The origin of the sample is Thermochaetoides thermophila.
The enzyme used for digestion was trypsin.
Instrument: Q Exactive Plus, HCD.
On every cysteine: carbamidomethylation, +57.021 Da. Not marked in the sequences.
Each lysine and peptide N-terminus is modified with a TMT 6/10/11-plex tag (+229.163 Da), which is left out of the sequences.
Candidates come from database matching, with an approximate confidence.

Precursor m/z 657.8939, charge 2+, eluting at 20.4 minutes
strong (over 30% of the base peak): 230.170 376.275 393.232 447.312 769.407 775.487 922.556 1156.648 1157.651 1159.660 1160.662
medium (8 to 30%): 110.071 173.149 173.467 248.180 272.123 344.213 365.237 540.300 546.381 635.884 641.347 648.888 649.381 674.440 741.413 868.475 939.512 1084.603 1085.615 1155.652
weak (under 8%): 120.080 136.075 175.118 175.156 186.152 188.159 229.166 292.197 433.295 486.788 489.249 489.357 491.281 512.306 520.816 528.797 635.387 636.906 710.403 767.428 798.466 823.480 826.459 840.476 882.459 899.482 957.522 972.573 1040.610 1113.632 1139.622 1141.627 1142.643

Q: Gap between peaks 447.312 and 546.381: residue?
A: gap=99.069; residue=valine (V); residue mass=99.068

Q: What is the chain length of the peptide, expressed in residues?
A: Number of residues: 7.

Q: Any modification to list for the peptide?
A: No.

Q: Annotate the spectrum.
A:
  376.275 y1
  447.312 y2
  546.381 y3
  674.440 y4
  775.487 y5
  922.556 y6
  393.232 b1
  540.300 b2
  641.347 b3
  769.407 b4
  868.475 b5
  939.512 b6
  365.237 a1
  512.306 a2
  741.413 a4
  840.476 a5
  648.888 precursor-H2O++
  649.381 precursor-NH3++
  120.080 imm. F
  136.075 imm. Y
  230.170 tag ion

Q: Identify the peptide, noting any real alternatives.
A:
1. YFTQVAK	very strong, 99%

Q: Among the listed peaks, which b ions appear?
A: b1, b2, b3, b4, b5 and b6.

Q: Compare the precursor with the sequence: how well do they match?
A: The theoretical value, m/z 657.8947, yields a relative error of -1.3 ppm.

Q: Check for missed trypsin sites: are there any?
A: No.